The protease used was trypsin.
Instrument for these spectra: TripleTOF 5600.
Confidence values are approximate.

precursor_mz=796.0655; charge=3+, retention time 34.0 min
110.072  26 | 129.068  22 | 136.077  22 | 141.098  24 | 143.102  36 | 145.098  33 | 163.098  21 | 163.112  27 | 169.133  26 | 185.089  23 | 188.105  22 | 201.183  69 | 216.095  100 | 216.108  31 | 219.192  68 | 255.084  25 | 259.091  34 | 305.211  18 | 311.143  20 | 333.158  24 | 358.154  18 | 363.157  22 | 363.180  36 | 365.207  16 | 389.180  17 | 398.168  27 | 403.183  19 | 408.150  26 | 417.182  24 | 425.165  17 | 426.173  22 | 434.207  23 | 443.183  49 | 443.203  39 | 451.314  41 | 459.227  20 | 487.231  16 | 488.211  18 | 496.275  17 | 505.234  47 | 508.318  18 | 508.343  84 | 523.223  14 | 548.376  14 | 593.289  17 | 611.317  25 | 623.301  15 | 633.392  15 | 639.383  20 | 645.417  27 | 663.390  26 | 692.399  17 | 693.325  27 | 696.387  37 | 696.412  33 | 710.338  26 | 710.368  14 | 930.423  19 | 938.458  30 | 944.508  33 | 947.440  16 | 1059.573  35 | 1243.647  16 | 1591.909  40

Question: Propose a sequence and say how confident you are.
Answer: TNFAAPSGSNPVAIDFTGMGK[iTRAQ8plex] - 99%

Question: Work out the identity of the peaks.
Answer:
- 188.105: a2
- 216.095: b2
- 305.211: tag ion
- 333.158: NFA internal
- 417.182: b4-NH3
- 434.207: b4
- 451.314: y1
- 487.231: b5-H2O
- 488.211: b5-NH3
- 496.275: PVAID internal
- 505.234: b5
- 508.343: y2
- 639.383: y3
- 696.412: y4
- 944.508: y6
- 947.440: b10
- 1243.647: y9

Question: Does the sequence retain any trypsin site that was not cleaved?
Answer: No missed cleavages.